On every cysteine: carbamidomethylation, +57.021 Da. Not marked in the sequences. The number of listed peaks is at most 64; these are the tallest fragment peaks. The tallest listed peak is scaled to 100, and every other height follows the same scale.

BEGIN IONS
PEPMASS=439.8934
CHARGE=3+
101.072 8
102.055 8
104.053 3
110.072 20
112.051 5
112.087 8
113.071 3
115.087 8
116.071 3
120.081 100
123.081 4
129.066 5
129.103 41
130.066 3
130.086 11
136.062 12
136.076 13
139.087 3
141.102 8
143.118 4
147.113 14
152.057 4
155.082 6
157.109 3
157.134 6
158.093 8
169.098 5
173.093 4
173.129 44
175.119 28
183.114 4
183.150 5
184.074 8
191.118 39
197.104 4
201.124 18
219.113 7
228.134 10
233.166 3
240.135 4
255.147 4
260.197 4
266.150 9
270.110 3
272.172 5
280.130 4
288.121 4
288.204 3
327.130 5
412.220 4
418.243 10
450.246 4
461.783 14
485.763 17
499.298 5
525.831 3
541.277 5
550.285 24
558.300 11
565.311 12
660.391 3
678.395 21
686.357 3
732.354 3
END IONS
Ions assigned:
175.119 y1+
558.300 y5+
686.357 y6+
450.246 y8++
485.763 y9++
550.285 y10++
219.113 b2+
157.109 y1-H2O+
158.093 y1-NH3+
541.277 y5-NH3+
191.118 a2+
101.072 imm(Q)
102.055 imm(E)
112.087 imm(R-NH3)
120.081 imm(F)
Best candidate: AFEAGRQPANTR
Chance of being right: 99%
Modified residues: none
Calculated mass: 1316.6585 Da
Share of listed intensity explained: 40%
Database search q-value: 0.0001
From protein: 40S ribosomal protein S8 (NCU08500, V5IPM8)
Taxon: Neurospora crassa
Precursor neutral mass: 1316.658 Da
Order not fixed by the main ion series: A1-F2, G5-R6, P8-T11

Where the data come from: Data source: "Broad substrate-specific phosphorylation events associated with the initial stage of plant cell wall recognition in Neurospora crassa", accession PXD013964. Sampled organism(s): Neurospora crassa. Conditions of this sample: strain: FGSC 2489; genotype: wild type; medium: Vogel's salts, pre-grown on 2% sucrose; treatment: glucomannodextrins; dose: 2 mM; time: 2 minute; extract: IMAC phosphopeptide enrichment. The proteins had been digested by trypsin. The experiment used Q Exactive as its mass spectrometer.